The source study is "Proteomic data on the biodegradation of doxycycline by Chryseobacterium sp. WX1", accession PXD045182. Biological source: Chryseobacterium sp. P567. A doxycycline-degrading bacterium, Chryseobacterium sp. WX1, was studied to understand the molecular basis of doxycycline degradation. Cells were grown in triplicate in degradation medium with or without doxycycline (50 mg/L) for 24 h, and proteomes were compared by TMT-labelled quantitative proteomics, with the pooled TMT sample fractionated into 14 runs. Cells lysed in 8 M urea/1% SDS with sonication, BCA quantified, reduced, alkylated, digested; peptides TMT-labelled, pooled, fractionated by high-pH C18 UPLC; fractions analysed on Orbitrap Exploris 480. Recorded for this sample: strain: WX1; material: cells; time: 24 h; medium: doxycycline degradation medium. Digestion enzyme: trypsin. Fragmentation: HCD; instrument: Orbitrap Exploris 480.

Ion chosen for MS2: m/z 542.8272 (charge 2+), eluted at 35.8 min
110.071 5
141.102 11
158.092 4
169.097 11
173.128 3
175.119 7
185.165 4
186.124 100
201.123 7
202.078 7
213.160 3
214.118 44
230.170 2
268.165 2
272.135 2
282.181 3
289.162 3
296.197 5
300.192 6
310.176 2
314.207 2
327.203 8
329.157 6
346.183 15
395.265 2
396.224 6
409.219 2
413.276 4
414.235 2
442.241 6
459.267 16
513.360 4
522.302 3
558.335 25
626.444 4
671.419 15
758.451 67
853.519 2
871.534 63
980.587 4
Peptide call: NVISIVLGGGR
ID confidence: 99%
Molecular formula: C47H85N15O14 | Mass error: -0.2 ppm | Explained intensity: 88% | Bond coverage: 9 of 10 | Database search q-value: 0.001 | Neutral mass: 1083.640 Da
Peak labels: 158.09 y1-NH3; 173.13 IS-CO internal; 175.12 y1; 185.17 VI-CO internal; 186.12 a2; 201.12 IS internal; 213.16 VI internal; 214.12 b2; 272.14 y3-NH3; 282.18 VIS-H2O internal; 289.16 y3; 296.20 ISI-H2O internal; 300.19 VIS internal; 310.18 b3-NH3; 314.21 ISI internal; 327.20 b3; 329.16 y4-NH3; 346.18 y4; 396.22 b4-H2O; 413.28 VISI internal; 414.24 b4; 442.24 y5-NH3; 459.27 y5; 558.34 y6; 671.42 y7; 758.45 y8; 853.52 b9; 871.53 y9